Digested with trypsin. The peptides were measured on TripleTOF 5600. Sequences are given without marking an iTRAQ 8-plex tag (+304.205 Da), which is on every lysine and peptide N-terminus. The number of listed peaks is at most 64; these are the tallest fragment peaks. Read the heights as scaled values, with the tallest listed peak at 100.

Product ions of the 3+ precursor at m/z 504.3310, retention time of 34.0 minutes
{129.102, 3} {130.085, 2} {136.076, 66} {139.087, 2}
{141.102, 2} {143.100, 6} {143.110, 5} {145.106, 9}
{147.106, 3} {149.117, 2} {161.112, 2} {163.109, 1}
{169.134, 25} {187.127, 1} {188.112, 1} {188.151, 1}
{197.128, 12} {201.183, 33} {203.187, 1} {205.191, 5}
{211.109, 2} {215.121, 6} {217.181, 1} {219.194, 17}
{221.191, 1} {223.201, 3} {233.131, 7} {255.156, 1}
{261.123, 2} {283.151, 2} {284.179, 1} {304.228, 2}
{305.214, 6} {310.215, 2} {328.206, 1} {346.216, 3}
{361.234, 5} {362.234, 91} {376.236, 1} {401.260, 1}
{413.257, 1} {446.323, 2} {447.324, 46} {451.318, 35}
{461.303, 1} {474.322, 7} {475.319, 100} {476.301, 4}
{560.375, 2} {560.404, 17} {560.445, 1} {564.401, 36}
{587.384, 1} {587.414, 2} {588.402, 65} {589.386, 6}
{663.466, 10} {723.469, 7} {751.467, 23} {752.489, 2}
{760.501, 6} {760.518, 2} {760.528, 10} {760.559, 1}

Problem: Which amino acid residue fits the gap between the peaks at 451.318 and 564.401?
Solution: Observed 113.083, residue mass 113.084, matched to leucine or isoleucine (L/I).

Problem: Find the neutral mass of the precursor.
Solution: The expression (m/z − 1.00728) × 3 evaluates to 1509.971 Da.

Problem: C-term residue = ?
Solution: Lysine, i.e. K.

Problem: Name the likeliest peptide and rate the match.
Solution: AVYLVPLK
Probability: 0.90
Close rivals: none in contention

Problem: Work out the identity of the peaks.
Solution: 136.076 -> imm. Y | 169.134 -> int(VP-CO) | 197.128 -> int(VP) | 305.214 -> intact tag | 310.215 -> int(LVP) | 447.324 -> a2 | 451.318 -> y1 | 475.319 -> b2 | 564.401 -> y2 | 723.469 -> a4 | 751.467 -> b4 | 760.528 -> y4

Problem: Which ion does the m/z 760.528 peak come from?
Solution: m/z 760.528 is y4: the last 4 residues (VPLK), charge 1+.

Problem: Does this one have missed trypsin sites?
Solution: No missed sites.